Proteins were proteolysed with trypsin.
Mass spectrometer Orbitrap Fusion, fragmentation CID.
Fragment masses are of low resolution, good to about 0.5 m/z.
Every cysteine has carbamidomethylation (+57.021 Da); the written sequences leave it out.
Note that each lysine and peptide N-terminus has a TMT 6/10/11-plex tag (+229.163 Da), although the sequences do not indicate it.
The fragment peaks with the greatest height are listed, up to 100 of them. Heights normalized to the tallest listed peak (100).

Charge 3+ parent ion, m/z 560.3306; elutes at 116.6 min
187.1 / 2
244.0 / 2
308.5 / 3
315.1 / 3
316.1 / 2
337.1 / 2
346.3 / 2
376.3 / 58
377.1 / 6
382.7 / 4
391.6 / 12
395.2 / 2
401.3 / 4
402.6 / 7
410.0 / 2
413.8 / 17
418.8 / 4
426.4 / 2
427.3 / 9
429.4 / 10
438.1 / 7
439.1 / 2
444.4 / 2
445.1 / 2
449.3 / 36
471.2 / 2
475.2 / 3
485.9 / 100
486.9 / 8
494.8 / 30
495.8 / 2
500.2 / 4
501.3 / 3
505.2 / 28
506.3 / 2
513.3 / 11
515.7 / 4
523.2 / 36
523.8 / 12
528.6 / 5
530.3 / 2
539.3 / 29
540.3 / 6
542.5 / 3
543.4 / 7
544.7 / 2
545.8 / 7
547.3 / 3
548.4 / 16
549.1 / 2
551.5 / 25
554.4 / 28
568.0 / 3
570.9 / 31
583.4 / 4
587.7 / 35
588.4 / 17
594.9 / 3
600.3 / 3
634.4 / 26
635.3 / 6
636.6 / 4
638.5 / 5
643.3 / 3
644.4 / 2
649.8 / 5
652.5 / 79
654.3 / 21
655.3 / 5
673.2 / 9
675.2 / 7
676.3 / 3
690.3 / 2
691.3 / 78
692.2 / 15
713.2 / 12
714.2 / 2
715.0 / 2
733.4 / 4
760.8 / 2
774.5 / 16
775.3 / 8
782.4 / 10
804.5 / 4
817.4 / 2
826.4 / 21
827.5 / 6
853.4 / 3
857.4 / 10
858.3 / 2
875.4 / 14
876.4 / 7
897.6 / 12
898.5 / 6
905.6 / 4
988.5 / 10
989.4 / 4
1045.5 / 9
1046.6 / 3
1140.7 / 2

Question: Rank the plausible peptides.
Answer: QFGIVTIGEEK
Conf.: fairly high, 95%

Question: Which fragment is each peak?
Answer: 376.3 is y1, 377.1 is y1 isotope, 429.4 is b6-H2O++, 485.9 is b7-H2O++, 494.8 is b7++, 505.2 is y2 or b2, 523.2 is b8++, 554.4 is precursor-H2O+++, 587.7 is y9++ or b9++, 634.4 is y3, 635.3 is y3 isotope, 652.5 is b10++, 673.2 is y4-H2O, 675.2 is b4, 676.3 is b4 isotope, 691.3 is y4, 692.2 is y4 isotope, 774.5 is b5, 775.3 is b5 isotope, 804.5 is y5, 857.4 is b6-H2O, 858.3 is b6-H2O isotope, 875.4 is b6, 876.4 is b6 isotope, 988.5 is b7, 989.4 is b7 isotope, 1045.5 is b8, 1046.6 is b8 isotope